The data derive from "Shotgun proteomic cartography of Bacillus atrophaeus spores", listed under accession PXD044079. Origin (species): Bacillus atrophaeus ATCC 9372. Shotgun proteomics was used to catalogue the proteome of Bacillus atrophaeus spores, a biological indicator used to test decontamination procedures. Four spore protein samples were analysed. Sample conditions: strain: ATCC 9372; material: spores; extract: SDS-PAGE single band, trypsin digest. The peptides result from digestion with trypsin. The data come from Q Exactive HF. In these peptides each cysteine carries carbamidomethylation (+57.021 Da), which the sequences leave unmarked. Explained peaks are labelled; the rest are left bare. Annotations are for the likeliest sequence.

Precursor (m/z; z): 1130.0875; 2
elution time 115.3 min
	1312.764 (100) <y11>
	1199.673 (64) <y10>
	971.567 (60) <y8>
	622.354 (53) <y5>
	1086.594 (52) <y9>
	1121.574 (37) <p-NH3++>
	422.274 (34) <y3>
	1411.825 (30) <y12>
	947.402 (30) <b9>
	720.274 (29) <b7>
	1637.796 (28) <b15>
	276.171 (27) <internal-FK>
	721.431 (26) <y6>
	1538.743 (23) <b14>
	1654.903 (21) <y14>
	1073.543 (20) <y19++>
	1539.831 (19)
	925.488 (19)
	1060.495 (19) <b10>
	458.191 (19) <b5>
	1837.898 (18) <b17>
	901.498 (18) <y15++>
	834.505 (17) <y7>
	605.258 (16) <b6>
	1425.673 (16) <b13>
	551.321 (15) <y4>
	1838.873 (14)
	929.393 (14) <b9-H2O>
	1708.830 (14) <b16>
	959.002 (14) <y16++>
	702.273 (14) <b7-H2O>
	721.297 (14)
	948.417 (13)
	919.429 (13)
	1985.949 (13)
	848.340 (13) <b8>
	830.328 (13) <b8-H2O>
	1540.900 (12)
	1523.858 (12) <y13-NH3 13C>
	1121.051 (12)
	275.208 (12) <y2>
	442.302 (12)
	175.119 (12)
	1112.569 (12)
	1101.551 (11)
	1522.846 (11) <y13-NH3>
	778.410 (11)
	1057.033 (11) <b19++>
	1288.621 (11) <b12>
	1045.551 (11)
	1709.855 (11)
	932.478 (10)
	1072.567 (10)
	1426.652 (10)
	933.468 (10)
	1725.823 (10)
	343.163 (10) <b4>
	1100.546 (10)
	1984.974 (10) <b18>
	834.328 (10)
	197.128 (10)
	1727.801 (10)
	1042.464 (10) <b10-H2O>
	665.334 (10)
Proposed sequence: LGGDDFDQVIIDHLVAEFKK
Est. probability: 0.99
Mods: none
Calculated monoisotopic mass: 2258.1583 Da
Precursor mass error: +1.0 ppm
Bond coverage: 17 of 19
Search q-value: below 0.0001
Protein: Chaperone protein DnaK (dnaK, A0ABN3ZBE7)
Location: 197-216
Species: Bacillus atrophaeus